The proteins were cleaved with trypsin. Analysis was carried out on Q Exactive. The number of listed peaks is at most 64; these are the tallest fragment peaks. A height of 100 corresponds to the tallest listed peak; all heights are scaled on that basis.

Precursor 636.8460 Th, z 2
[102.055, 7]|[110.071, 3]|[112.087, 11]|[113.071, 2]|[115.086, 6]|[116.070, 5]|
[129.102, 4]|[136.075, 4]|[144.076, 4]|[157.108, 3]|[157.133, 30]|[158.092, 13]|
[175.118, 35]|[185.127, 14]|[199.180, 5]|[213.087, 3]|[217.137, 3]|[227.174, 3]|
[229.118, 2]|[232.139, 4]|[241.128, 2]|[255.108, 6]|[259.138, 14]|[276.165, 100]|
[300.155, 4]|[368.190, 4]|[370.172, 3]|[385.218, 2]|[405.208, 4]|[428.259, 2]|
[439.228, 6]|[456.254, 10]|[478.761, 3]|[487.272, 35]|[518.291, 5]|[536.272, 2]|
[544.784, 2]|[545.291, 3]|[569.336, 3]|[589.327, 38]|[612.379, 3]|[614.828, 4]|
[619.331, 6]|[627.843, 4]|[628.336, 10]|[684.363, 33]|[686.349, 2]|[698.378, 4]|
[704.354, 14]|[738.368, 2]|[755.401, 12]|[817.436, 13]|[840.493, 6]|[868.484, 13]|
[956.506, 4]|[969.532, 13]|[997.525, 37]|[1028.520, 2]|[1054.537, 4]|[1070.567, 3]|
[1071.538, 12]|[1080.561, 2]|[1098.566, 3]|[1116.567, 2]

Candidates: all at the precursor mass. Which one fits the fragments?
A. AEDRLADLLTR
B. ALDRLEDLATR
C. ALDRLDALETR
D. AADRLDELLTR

Option C: ALDRLDALETR. Number of matched b and y ions: 4 for A, 13 for B, 18 for C and 4 for D.

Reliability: almost certain, 99%
Assigned peaks: 175.118 = y1, 276.165 = y2, 405.208 = y3, 518.291 = y4, 589.327 = y5, 704.354 = y6, 817.436 = y7, 487.272 = y8^2, 544.784 = y9^2, 185.127 = b2, 300.155 = b3, 456.254 = b4, 569.336 = b5, 684.363 = b6, 755.401 = b7, 868.484 = b8, 997.525 = b9, 1098.566 = b10, 157.108 = y1-18, 158.092 = y1-17, 259.138 = y2-17, 686.349 = y6-18, 956.506 = y8-17, 478.761 = y8-17^2, 1071.538 = y9-17, 536.272 = y9-17^2, 439.228 = b4-17, 738.368 = b7-17, 1080.561 = b10-18, 157.133 = a2, 428.259 = a4, 840.493 = a8, 969.532 = a9, 627.843 = prec-18^2, 628.336 = prec-17^2, 229.118 = internal LD, 385.218 = internal LDR, 102.055 = imm E, 112.087 = imm R-17, 545.291 = y9^2 13C